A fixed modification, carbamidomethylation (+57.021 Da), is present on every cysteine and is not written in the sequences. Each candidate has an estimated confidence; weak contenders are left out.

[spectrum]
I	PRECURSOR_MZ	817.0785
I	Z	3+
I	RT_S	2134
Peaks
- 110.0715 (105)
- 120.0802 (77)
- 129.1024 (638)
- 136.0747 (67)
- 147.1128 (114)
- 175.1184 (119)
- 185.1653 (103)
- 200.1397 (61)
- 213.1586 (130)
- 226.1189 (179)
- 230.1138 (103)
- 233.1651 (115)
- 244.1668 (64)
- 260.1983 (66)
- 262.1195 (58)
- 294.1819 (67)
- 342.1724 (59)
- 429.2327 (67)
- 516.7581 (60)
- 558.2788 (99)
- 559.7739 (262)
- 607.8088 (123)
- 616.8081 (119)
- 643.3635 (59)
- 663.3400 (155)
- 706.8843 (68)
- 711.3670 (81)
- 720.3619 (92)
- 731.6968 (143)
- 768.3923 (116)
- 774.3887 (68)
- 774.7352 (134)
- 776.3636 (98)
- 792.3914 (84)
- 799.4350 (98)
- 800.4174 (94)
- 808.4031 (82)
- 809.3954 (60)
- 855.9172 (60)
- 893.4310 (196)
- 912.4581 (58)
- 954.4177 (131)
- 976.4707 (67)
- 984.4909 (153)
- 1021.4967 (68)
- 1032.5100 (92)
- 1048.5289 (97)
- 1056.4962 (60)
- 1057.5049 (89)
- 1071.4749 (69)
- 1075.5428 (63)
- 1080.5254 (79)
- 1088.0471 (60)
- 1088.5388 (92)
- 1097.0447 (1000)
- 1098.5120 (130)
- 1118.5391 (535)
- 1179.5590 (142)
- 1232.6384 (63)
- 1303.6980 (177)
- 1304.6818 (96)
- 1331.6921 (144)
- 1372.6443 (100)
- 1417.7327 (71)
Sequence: GAKPQGSLGVDISVPQTEGSISGSR with a sodium ion in place of a proton (+21.982 Da); the site is not settled (confidence 90%)
Organism: Bos taurus; Measured neutral mass: 2448.214 Da
Matched peaks:
| m/z | ion |
|---|---|
| 175.12 | y1 |
| 663.34 | y7 |
| 792.39 | y8 |
| 893.43 | y9 |
| 1021.50 | y10 |
| 1118.54 | y11 |
| 559.77 | y11++ |
| 1417.73 | y14 |
| 855.92 | y17++ |
| 912.46 | y18++ |
| 984.49 | y20++ |
| 1048.53 | y21++ |
| 1097.04 | y22++ |
| 731.70 | y22+++ |
| 1032.51 | b11 |
| 516.76 | b11++ |
| 1232.64 | b13 |
| 616.81 | b13++ |
| 1331.69 | b14 |
| 774.39 | y8-H2O |
| 1088.05 | y22-H2O++ |
| 1088.54 | y22-NH3++ |
| 120.08 | b3-H2O++ |
| 607.81 | b13-H2O++ |
| 1057.50 | b22-NH3++ |
| 1303.70 | a14 |
| 200.14 | internal AK |
| 226.12 | internal PQ |
| 230.11 | internal QT |

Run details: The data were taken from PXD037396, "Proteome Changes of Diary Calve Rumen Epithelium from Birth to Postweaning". Source organism: Bos taurus. The sample: strain: Holstein; material: rumen epithelium. The proteins were cleaved with trypsin. Acquisition details: instrument Q Exactive HF, fragmentation HCD.